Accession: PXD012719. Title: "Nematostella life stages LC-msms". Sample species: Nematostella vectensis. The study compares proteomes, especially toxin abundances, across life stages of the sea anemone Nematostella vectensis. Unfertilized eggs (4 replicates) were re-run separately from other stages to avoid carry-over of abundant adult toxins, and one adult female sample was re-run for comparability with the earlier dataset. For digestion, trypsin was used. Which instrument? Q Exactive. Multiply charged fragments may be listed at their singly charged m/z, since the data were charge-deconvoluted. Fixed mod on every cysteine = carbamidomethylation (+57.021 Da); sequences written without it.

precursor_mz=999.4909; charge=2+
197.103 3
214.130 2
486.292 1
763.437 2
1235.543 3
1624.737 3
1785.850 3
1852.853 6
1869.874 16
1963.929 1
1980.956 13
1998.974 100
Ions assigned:
* 763.44 = y6
* 214.13 = b2 +GR
* 1235.54 = b10
* 1624.74 = b13 +FLE
* 197.10 = b2-NH3
Potential peptides: {"GRPEEMTYRDFLELNK": 0.60}
Measured neutral mass: 1996.967 Da